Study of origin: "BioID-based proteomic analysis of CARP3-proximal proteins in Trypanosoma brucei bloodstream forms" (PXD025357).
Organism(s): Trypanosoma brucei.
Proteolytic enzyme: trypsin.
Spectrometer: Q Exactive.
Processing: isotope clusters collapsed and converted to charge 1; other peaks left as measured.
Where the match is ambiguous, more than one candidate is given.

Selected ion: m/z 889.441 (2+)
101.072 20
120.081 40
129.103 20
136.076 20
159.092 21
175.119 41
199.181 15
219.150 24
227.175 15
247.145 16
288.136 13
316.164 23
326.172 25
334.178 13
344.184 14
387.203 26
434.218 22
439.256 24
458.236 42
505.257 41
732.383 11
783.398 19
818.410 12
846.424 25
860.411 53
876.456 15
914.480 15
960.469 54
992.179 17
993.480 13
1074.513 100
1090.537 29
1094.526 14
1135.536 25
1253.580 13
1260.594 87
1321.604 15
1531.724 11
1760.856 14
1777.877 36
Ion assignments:
y1 +R: 175.119
y3 +C(+57.02)V: 434.218
y4 +A: 505.257
y6 +NI: 732.383
y7 +N: 846.424
y8 +N: 960.469
y9 +N: 1074.513
y10 +W: 1260.594
b2 +VF: 247.145
b3 +S: 334.178
b7: 818.410
b3-H2O: 316.164
b4-H2O: 387.203
a2: 219.150
p: 1777.877
imm(F): 120.081
imm(W): 159.092
First choice: VFSALWNNNNIAC(+57.02)VR, probability 0.99
Modified residues: carbamidomethylation on C13 | Formula: C78H120N24O22S | Intensity explained: 56% | Cleavages seen: 10 of 14 | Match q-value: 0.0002 | Protein match: Glucose-6-phosphate 1-dehydrogenase (Tb10.70.5200, Q38BZ6) | Organism: Trypanosoma brucei | Observed mass: 1776.867 Da